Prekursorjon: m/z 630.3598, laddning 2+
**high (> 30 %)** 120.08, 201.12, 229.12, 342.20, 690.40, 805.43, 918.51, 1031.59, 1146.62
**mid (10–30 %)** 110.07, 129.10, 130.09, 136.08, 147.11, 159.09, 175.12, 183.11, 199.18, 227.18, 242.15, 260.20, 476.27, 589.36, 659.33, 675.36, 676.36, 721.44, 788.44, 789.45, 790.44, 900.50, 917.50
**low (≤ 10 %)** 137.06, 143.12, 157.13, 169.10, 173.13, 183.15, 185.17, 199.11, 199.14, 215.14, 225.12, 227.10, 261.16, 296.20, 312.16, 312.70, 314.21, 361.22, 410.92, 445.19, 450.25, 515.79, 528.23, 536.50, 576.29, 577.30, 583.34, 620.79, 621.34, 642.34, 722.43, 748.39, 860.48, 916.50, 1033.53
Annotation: {"y1+": 147.11, "y2+": 260.20, "y4+": 476.27, "y5+": 589.36, "y6+": 690.40, "y7+": 805.43, "y8+": 918.51, "y9+": 1031.59, "y10+": 1146.62, "b2+": 229.12, "b3+": 342.20, "y1-H2O+": 129.10, "y1-NH3+": 130.09, "y8-H2O+": 900.50, "a2+": 201.12, "a3+": 314.21, "int. IL-CO": 199.18, "int. TL": 215.14, "int. IL": 227.18}
Best match: LDILDTLSEIK
P(correct): 0.99
Modifications: none
Formula: C56H98N12O20
Precursor mass error: +2.4 ppm
Backbone bonds with an ion: 9 of 10

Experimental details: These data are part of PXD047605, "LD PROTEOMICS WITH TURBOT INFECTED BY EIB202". The origin of the sample is Scophthalmus maximus. Recorded for this sample: material: liver lipid droplets; time: 48 hours post-injection; treatment: PBS injection (control). The sample was digested using trypsin. The spectra come from Q Exactive HF, and fragmentation was by HCD.